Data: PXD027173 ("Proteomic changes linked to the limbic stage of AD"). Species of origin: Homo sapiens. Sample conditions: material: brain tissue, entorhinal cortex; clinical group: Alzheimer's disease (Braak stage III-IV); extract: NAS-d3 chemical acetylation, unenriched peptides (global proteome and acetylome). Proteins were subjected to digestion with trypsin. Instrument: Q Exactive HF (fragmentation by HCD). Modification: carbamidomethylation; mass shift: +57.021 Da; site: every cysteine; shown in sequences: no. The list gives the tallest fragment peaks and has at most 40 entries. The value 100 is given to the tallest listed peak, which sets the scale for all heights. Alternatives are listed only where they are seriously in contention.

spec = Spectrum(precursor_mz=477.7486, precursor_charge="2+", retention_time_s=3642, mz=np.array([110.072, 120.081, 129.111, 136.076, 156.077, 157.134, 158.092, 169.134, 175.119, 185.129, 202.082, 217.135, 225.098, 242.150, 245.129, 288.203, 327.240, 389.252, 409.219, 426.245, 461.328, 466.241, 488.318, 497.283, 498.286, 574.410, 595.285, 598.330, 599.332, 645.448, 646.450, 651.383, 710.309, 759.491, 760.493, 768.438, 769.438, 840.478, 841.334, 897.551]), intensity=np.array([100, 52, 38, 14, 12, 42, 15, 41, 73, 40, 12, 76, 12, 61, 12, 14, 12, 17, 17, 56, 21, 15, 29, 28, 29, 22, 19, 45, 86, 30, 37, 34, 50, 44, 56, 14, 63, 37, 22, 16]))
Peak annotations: 136.076: immonium Y | 158.092: y1-NH3 | 175.119: y1 | 288.203: y2 | 389.252: y3 | 488.318: y4 | 651.383: y5
Rank 1: SDTYVTLR, 90%
Calculated mass: 953.4818 Da
Error: +0.9 ppm
Intensity explained: 14%
Backbone bonds with an ion: 5 of 7
From protein: Beta-adducin (ADD2, P35612)
Residues: 153-160
Taxon: Homo sapiens
Neutral mass: 953.483 Da